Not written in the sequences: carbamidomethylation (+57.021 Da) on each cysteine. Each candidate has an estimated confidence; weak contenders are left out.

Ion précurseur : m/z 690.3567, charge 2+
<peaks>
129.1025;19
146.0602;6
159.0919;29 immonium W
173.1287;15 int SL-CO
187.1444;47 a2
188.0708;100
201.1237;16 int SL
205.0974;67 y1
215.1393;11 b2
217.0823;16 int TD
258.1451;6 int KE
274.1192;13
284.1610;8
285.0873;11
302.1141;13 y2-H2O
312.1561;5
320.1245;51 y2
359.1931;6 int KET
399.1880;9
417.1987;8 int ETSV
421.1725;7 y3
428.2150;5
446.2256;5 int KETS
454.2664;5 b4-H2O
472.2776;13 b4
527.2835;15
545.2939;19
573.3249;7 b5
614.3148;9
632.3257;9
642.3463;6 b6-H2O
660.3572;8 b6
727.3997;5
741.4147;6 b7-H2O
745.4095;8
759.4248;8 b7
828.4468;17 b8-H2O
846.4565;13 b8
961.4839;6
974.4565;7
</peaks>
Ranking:
1. TIKETSVSLTDW	very high
Monoisotopic mass: 1378.6980 Da
Source protein: Multifunctional fusion protein (alh-6, G5EC31)
Protein's organism: Caenorhabditis elegans

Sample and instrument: Species of origin: Caenorhabditis elegans. The sample: strain: syp-4::ha(ie29); gfp::cosa-1(meIs8); genotype: HA-tagged SYP-4, GFP-tagged COSA-1; material: meiotic nuclei from germline; time: young adult (48 hours after L1); medium: peptone-enriched nematode growth medium with E. coli OP50; treatment: bait: anti-HA antibody (SYP-4::HA); extract: anti-HA immunoprecipitation, in-gel digestion. Digestion enzyme: chymotrypsin.